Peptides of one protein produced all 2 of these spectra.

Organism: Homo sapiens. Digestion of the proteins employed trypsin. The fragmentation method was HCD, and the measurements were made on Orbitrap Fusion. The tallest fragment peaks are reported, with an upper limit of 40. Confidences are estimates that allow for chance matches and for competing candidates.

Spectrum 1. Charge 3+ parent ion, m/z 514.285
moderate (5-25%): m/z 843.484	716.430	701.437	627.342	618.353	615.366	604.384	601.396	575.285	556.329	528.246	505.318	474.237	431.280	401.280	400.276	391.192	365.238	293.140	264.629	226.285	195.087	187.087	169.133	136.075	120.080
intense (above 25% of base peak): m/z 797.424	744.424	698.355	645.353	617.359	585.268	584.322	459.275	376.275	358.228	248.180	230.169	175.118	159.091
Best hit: (+229.16)-GATWVVLGHSER
Confidence in the match: 99%
Fragment ions: {"175.12": "y1", "391.19": "y3", "528.25": "y4", "264.63": "y4++", "585.27": "y5", "293.14": "y5++", "698.36": "y6", "797.42": "y7", "358.23": "b2", "459.28": "b3", "645.35": "b4", "744.42": "b5", "843.48": "b6", "627.34": "b4-H2O", "431.28": "a3", "617.36": "a4", "716.43": "a5", "195.09": "internal GH", "159.09": "imm(W)", "230.17": "intact tag"}

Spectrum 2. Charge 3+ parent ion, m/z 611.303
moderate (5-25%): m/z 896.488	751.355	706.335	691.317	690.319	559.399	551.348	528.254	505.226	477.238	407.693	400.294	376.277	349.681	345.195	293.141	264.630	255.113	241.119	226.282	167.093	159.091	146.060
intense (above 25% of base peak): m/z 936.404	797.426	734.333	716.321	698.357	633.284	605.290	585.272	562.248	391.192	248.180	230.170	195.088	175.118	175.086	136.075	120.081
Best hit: (+229.16)-DC(+57.02)GATW(+15.99)VVLGHSER
Confidence in the match: 90%
Fragment ions: {"175.12": "y1", "391.19": "y3", "528.25": "y4", "264.63": "y4++", "585.27": "y5", "293.14": "y5++", "698.36": "y6", "349.68": "y6++", "797.43": "y7", "896.49": "y8", "345.20": "b1", "505.23": "b2", "562.25": "b3", "633.28": "b4", "734.33": "b5", "936.40": "b6", "716.32": "b5-H2O", "605.29": "a4", "706.34": "a5", "167.09": "internal GH-CO", "195.09": "internal GH", "159.09": "imm(W)", "230.17": "intact tag"}

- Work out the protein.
  Triosephosphate isomerase (TPI1, P60174).

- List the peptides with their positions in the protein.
  DCGATWVVLGHSER (86-99), GATWVVLGHSER (88-99).

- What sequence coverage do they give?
  14 of the 249 residues, or 6%.